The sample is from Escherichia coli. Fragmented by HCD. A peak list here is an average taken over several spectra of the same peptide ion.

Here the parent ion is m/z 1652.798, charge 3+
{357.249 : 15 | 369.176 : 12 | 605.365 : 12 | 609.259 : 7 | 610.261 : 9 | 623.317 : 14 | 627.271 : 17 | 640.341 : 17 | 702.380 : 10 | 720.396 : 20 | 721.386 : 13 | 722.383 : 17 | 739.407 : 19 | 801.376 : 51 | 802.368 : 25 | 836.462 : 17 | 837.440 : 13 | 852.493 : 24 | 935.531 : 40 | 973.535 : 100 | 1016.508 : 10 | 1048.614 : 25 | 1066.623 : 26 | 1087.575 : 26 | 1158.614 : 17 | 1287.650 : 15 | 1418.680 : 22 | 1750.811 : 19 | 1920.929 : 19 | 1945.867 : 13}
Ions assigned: y_3 +LPK = 357.249; y_5 +TF = 605.365; y_6 +D = 720.396; y_9 +PGV = 973.535; y_10 +N = 1087.575; y_11 +A = 1158.614; y_12 +E = 1287.650; y_16 = 1750.811; y_18 +GL = 1920.929; y_35++ = 1945.867; b_6 = 640.341; b_7 +V = 739.407; b_8 +I = 852.493; b_10 +TI = 1066.623; y_6-H2O = 702.380; b_6-NH3 = 623.317; b_7-NH3 = 722.383; b_9-H2O = 935.531; b_10-H2O = 1048.614; internal PGVD = 369.176
First choice: LVGQNQVITIPEGN[+0.9840]TQPLEYFAAEYQMGLSNMMEANPGVDTFLPK (0.90)
Elemental formula: C220H339N53O71S3
Cleavages seen: 13 of 44
Source protein: Probable L,D-transpeptidase YbiS (ybiS, P0AAX8)
Residues whose order the peaks leave open: L1-Q6, T9-I10, P11-M27, G28-L29, S30-M33, P37-V39, T41-F42, L43-K45